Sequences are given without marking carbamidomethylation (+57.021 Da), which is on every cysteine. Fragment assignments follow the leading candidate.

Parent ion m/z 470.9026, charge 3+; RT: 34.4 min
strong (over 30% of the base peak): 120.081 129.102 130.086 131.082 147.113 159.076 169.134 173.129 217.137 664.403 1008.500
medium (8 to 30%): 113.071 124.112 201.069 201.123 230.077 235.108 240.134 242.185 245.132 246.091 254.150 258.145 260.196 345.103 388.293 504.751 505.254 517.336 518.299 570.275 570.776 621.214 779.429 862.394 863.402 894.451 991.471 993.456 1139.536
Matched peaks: 120.081 -> F immonium | 129.102 -> y1-18 | 130.086 -> y1-17 | 131.082 -> a2 | 147.113 -> y1 | 159.076 -> b2 | 173.129 -> internal SL-28 | 201.123 -> internal SL | 217.137 -> internal LM-28 | 230.077 -> internal ND | 240.134 -> internal EK-18 | 242.185 -> y2-18 | 245.132 -> internal LM | 246.091 -> internal MN | 254.150 -> b3-18 | 258.145 -> internal EK | 260.196 -> y2 | 345.103 -> internal NDD | 388.293 -> y3 | 504.751 -> y8^2 | 505.254 -> y8^2 isotope | 517.336 -> y4 | 518.299 -> internal FEKI | 570.275 -> y9^2 | 570.776 -> y9^2 isotope | 664.403 -> y5 | 779.429 -> y6 | 894.451 -> y7 | 991.471 -> y8-17 | 1008.500 -> y8 | 1139.536 -> y9
Top hit: ASLMNDDFEKIK [99%]
PTMs: none; Elemental formula: C61H99N15O21S; Monoisotopic mass: 1409.6861 Da; Precursor mass error: -0.1 ppm; Backbone bonds with an ion: 10 of 11; Taxon: Homo sapiens; Order not shown by the fragments: A1-S2

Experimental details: The sample analysed here came from Homo sapiens. Cleaved with trypsin. The fragmentation method was HCD.